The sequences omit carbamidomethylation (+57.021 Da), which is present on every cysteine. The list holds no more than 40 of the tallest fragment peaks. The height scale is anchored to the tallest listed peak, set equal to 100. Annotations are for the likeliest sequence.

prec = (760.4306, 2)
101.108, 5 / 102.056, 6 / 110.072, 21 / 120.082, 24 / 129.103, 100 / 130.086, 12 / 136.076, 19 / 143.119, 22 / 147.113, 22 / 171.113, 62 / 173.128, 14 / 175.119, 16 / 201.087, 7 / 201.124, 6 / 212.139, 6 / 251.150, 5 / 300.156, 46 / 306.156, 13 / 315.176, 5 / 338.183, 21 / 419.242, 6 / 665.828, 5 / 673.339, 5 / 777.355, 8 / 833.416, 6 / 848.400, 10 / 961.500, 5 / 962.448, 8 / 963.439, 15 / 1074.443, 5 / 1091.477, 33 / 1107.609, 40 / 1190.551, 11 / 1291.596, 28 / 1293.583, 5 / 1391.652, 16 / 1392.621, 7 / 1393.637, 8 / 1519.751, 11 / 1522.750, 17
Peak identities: 101.11 -> Imm-K; 102.06 -> Imm-E; 110.07 -> Imm-H; 129.10 -> y1-H2O; 130.09 -> y1-NH3; 143.12 -> a2; 147.11 -> y1; 171.11 -> b2; 300.16 -> b3; 306.16 -> PAH internal; 419.24 -> IPAH internal; 1107.61 -> y10
Proposed sequence: VAEIPAHLLDDAKK (prob. 90%)
Molecular formula: C68H114N18O21
Calculated monoisotopic mass: 1518.8406 Da
Error: +4.0 ppm
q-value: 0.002
Source protein: Elongation factor G (fusA, A0AA87NRK8)
Residues the ladder does not order: V1-A2, P5-K13
Apparently also in the isolation window: KTTVENAFYEYR (2+), giving 175.12 -> y1; 338.18 -> y2; 777.36 -> y5; 1091.48 -> y8; 1190.55 -> y9; 1291.60 -> y10

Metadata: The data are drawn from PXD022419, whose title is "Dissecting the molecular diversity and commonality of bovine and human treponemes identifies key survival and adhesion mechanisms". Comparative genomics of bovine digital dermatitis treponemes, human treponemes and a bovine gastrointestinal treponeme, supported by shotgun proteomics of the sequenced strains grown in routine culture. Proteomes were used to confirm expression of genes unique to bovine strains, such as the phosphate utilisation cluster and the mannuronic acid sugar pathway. Experimental condition: material: cell pellet. The enzyme used for digestion was trypsin. Acquisition was done on Q Exactive.